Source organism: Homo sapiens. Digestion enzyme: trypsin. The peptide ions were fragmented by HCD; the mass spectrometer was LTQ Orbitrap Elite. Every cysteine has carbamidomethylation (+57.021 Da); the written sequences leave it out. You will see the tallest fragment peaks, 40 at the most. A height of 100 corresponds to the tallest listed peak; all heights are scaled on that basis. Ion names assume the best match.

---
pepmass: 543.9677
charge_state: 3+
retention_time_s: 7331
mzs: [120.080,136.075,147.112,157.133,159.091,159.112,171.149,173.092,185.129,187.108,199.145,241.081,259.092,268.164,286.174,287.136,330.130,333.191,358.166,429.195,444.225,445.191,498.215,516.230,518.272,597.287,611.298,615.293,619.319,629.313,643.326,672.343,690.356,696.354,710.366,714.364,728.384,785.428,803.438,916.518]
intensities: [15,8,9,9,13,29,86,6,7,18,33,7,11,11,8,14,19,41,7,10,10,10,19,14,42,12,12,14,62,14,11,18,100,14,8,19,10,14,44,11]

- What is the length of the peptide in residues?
  15 residues long.

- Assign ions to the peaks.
  147.112 y1 +K, 333.191 y2 +W, 518.272 y4 +GQ, 619.319 y5 +T, 690.356 y6 +A, 803.438 y7 +L, 916.518 y8 +L, 199.145 b2 +VV, 286.174 b3 +S, 643.326 b6 +VEE, 714.364 b7 +A, 444.225 y3-NH3, 672.343 y6-H2O, 785.428 y7-H2O, 268.164 b3-H2O, 696.354 b7-H2O, 171.149 a2, 157.133 internal AL-CO, 159.112 internal VS-CO, 173.092 internal AT, 185.129 internal AL, 187.108 internal VS, 241.081 internal EE-H2O, 259.092 internal EE, 287.136 internal TGQ, 330.130 internal EEA, 429.195 internal VEEA, 445.191 internal SVEE, 159.091 Imm-W

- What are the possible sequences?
  VVSVEEALLATGQWK
Posterior probability: 0.99

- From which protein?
  Thrombospondin-1 (THBS1, P07996), residues 140 to 154.

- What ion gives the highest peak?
  At m/z 690.356 the ion is y6, which denotes the last 6 residues (ATGQWK), charge 1+.